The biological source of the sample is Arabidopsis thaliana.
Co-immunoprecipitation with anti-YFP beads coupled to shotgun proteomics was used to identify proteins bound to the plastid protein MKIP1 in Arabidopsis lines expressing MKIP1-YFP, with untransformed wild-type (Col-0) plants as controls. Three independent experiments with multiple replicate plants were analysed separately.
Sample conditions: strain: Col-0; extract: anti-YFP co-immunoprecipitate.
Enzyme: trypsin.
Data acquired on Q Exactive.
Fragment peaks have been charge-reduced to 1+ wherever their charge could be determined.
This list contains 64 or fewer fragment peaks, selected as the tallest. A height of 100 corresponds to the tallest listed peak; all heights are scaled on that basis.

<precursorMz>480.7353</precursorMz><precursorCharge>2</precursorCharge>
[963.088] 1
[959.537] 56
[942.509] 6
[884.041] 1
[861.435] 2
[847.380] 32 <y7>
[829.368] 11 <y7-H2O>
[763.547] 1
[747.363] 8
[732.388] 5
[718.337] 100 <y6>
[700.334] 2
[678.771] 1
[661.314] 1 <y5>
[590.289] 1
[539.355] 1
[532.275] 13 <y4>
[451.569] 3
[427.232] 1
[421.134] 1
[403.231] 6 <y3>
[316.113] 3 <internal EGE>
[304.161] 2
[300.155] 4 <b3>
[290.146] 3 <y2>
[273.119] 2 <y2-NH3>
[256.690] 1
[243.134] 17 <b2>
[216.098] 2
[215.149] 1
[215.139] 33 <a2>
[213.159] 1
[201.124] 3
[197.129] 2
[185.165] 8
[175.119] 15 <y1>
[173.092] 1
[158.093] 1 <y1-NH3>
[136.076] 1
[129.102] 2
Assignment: LEGEEIDR, probability 99%
Elemental formula: C39H65N11O17
Calculated monoisotopic mass: 959.4560 Da
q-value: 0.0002
Neutral mass: 959.456 Da